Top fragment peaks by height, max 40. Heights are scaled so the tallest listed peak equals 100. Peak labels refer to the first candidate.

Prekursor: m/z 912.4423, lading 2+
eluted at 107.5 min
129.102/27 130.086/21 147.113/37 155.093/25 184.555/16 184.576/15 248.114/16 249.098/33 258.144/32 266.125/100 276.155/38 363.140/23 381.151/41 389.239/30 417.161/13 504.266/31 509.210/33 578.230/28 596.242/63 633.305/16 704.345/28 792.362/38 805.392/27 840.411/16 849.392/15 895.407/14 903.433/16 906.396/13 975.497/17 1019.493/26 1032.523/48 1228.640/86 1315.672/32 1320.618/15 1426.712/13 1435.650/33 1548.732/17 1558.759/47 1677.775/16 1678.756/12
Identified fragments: 129.102 y1-H2O+, 130.086 y1-NH3+, 147.113 y1+, 248.114 b2-H2O+, 249.098 b2-NH3+, 258.144 y2-H2O+, 266.125 b2+, 276.155 y2+, 363.140 b3-H2O+, 381.151 b3+, 389.239 y3+, 417.161 internal-TAED, 504.266 y4+, 509.210 b4+, 578.230 b5-H2O+, 596.242 b5+, 633.305 y5+, 704.345 y6+, 792.362 b7+, 805.392 y7+, 849.392 b8+, 903.433 precursor-H2O++, 975.497 y9+, 1019.493 b10+, 1032.523 y10+, 1228.640 y12+, 1315.672 y13+, 1320.618 b13+, 1426.712 y14-NH3+, 1435.650 b14+, 1548.732 b15+, 1558.759 y15+, 1677.775 b16+
Likeliest peptide: HQDQSPVGGLTAEDIEK
Conf.: 0.99
Close rivals: none
Mods: none
Elemental formula: C76H122N22O30
Theoretical neutral mass: 1822.8697 Da
Share of listed intensity explained: 91%
Precursor neutral mass: 1822.870 Da
Residues whose order the peaks leave open: H1-Q2, P6-V7, G9-L10

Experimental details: The sample comes from Homo sapiens. Experimental condition: material: high-grade serous ovarian tumour tissue; clinical group: high-grade serous ovarian cancer. Precursor fragmentation: HCD.